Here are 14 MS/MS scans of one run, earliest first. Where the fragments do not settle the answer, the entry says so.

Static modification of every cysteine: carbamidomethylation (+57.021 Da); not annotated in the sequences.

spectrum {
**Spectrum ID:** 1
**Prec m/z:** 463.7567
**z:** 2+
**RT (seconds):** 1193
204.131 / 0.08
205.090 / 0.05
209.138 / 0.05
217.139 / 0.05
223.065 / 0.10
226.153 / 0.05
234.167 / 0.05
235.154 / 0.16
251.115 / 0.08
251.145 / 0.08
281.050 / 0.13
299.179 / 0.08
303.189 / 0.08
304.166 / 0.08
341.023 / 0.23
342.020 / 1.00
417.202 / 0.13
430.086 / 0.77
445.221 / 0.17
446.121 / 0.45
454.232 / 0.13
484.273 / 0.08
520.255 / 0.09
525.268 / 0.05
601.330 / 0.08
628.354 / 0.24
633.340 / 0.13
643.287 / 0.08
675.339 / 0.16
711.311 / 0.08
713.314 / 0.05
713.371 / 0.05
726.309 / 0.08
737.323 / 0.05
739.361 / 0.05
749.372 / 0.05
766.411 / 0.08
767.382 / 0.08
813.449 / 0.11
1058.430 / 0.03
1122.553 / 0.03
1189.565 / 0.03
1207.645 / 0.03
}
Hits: unknown

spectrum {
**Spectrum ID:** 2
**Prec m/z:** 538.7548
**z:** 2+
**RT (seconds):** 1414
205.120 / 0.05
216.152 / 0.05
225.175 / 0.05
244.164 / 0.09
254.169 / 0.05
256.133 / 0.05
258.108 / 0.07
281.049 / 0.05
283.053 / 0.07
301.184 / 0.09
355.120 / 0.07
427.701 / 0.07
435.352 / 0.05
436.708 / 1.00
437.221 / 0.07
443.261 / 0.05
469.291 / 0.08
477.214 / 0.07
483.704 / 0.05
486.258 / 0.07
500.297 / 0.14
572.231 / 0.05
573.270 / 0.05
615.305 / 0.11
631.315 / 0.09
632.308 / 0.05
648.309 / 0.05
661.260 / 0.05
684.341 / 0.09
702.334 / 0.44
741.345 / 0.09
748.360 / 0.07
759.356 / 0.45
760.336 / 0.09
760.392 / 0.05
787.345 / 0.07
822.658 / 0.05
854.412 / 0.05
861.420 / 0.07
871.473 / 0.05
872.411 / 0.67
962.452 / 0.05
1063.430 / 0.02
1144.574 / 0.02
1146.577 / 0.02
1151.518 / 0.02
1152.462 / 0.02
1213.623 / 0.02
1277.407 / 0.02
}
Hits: {"GFPGSDGASGPK": "uncertain, 45%"}
Peak assignments:
244.16  y2
301.18  y3
631.32  y7
872.41  y10
436.71  y10++
854.41  y10-H2O
427.70  y10-H2O++

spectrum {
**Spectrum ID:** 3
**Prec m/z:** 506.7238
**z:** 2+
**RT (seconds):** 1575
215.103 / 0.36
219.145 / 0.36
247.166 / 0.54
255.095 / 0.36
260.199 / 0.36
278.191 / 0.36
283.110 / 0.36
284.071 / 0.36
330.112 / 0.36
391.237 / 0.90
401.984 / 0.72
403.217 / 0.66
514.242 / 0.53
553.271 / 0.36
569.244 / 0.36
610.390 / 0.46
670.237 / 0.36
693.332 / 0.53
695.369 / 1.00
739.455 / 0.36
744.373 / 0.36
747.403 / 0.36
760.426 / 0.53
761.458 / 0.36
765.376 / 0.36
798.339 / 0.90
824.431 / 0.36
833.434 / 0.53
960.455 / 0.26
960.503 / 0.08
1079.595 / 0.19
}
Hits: no confident match

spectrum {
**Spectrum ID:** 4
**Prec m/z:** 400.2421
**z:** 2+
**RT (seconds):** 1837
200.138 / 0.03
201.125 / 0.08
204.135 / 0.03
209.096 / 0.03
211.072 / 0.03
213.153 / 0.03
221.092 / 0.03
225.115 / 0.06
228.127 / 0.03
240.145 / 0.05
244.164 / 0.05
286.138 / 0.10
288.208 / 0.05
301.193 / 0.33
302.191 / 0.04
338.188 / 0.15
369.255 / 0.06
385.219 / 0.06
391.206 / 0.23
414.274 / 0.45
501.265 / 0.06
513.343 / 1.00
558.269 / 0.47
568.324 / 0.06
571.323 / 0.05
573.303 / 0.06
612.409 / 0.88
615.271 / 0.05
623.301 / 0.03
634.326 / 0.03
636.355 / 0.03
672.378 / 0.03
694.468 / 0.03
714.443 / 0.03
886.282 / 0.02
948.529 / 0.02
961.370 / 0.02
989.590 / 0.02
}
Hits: {"DAVVLGPK via the M+1 peak": "probable, 85%"}
Modifications: none; Explained intensity: 58%
Peak assignments:
244.16  y2
301.19  y3
414.27  y4
513.34  y5
612.41  y6
286.14  b3

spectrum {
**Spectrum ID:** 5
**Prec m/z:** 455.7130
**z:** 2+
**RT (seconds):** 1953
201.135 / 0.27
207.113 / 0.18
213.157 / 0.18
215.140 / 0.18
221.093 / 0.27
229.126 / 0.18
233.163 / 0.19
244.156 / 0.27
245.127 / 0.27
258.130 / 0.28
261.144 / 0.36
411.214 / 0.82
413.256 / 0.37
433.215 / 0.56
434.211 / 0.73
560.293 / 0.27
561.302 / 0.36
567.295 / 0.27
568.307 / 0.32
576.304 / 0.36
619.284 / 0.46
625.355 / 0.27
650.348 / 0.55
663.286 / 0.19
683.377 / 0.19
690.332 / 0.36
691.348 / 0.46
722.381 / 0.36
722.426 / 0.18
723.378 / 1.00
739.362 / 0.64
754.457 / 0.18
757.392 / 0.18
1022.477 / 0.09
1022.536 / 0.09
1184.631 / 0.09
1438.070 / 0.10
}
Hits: {"GYAWSGGGR": "favoured, 80%"}
Peak assignments:
433.22  y5
619.28  y6
690.33  y7
221.09  b2

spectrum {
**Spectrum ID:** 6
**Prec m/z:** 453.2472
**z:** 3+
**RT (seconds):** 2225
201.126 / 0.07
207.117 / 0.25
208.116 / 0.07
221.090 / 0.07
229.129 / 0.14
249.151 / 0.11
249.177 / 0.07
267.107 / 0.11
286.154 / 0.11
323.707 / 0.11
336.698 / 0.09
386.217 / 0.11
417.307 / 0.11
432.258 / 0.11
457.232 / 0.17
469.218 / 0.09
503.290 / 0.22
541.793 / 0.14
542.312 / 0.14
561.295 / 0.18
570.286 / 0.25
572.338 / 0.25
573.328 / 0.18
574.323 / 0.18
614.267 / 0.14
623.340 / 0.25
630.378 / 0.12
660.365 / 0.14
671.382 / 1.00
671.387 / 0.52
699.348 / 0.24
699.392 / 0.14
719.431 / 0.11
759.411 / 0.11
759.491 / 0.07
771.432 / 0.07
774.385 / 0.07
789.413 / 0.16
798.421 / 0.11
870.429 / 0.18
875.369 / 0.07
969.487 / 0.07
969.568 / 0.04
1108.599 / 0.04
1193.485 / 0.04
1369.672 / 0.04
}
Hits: not identified

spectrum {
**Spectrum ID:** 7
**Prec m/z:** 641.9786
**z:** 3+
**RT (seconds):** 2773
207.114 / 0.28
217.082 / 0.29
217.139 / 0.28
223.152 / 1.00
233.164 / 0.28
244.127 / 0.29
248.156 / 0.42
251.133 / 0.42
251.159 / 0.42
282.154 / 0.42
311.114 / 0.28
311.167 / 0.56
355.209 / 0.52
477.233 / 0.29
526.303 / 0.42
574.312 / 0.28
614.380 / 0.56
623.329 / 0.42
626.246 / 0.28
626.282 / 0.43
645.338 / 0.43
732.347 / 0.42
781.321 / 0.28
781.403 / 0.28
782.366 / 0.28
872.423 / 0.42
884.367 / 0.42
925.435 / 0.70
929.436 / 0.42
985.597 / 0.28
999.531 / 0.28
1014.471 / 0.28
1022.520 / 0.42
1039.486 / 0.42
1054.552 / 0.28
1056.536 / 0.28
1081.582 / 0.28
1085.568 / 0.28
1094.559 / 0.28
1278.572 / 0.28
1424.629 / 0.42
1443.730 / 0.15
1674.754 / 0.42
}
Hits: unidentified

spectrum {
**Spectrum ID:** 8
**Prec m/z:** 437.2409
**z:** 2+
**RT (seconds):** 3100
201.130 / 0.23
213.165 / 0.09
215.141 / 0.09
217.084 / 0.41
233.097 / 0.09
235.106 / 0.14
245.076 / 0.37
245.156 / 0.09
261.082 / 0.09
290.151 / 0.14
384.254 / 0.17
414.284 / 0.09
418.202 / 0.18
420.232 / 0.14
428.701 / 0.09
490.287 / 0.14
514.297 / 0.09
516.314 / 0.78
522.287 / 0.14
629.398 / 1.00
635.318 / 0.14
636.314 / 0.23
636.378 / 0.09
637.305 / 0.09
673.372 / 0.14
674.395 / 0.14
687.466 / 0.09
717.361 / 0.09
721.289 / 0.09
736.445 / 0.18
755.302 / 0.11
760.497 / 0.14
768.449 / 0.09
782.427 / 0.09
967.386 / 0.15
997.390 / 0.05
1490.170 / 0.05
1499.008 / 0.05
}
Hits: none found

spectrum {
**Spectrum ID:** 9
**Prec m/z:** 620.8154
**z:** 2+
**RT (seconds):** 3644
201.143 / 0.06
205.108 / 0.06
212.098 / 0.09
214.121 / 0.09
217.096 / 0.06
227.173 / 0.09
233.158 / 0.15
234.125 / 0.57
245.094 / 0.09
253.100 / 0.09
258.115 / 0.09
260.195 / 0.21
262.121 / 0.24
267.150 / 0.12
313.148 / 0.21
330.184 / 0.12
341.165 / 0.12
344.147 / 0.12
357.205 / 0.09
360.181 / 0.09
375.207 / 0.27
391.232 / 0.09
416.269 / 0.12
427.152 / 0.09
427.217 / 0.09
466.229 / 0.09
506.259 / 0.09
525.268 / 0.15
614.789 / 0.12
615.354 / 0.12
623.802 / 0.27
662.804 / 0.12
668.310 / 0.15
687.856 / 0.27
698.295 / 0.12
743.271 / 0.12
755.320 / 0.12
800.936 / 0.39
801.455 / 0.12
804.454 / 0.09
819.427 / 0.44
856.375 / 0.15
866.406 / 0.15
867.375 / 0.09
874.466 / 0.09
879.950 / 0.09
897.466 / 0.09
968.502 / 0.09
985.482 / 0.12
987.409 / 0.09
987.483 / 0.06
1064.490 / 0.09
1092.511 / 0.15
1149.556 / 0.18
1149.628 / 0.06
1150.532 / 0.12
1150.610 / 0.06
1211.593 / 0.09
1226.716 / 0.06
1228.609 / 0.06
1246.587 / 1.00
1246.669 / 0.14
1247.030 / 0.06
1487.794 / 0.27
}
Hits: none found

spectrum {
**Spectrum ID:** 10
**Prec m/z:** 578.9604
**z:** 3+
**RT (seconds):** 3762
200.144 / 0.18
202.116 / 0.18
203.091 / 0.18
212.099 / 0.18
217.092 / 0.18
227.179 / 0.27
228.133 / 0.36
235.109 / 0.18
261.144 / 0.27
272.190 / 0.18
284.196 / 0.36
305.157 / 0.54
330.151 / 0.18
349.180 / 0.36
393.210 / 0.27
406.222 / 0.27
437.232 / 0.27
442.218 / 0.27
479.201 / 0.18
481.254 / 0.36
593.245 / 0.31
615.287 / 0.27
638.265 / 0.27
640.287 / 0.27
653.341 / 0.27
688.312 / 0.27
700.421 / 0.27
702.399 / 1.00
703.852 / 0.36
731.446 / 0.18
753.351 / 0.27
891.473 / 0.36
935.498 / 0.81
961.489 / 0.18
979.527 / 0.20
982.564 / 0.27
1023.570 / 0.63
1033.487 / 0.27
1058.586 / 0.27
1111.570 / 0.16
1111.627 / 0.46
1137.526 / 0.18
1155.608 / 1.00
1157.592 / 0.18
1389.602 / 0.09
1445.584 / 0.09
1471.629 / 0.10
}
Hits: no confident match

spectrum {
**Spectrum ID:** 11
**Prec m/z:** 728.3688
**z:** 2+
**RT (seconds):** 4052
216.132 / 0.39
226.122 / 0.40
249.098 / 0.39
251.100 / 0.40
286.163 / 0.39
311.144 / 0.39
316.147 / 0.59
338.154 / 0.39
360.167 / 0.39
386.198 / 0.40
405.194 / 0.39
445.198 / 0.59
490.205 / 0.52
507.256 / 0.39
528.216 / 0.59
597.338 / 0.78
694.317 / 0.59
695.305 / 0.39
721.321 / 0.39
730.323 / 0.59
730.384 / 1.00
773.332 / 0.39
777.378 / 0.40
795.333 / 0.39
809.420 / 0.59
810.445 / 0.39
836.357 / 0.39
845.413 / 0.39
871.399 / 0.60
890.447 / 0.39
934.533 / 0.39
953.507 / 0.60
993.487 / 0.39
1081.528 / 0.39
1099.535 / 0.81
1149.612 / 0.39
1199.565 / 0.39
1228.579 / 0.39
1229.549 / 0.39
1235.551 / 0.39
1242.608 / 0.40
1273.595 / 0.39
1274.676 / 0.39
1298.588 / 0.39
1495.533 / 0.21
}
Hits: no peptide assigned

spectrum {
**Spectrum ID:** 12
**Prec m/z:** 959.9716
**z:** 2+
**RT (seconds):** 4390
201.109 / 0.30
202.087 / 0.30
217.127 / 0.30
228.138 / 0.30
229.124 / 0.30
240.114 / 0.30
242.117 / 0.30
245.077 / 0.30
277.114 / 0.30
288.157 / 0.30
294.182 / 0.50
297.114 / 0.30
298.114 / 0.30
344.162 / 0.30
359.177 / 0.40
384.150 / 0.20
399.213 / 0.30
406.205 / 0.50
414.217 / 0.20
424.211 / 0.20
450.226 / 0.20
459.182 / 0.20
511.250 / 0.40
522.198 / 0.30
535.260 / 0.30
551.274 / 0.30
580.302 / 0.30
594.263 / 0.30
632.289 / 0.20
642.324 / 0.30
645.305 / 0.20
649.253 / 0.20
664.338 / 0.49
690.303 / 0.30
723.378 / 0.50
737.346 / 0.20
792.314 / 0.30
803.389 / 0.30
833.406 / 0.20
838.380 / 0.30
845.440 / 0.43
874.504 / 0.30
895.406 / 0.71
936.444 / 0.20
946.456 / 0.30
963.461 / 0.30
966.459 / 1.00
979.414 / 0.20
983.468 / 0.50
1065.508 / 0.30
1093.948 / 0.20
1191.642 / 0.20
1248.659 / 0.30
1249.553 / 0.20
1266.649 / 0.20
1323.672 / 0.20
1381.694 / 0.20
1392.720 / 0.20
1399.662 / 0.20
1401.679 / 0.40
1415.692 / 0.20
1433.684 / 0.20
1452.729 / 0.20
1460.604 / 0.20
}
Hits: unidentified

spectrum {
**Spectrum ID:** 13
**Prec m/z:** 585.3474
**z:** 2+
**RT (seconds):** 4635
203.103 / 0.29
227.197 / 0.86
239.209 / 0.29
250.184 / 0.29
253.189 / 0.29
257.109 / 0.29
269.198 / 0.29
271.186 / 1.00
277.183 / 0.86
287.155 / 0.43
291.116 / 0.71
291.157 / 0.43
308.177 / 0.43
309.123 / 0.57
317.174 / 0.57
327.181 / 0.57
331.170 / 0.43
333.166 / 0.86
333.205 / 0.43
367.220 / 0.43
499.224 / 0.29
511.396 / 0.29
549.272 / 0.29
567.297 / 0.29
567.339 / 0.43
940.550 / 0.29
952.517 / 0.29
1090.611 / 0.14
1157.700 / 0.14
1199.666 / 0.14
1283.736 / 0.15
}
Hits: no peptide assigned

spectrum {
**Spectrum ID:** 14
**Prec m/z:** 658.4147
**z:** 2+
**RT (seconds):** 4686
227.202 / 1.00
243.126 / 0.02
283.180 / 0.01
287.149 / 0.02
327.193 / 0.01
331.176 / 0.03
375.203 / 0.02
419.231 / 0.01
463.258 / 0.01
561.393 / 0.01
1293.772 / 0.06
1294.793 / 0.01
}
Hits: {"LIGSLLQFLRR": "outside chance, 25%"}
Peak assignments: no ion series assigned

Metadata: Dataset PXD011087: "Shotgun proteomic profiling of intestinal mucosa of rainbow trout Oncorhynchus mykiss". The sample was prepared from Oncorhynchus mykiss. The sample: material: posterior intestinal mucosa; treatment: Yersinia ruckeri biotype 1 (CSF007-82) bath exposure; time: 3 days post exposure; extract: FASP tryptic digest. Enzyme: trypsin. Instrument | TripleTOF 5600.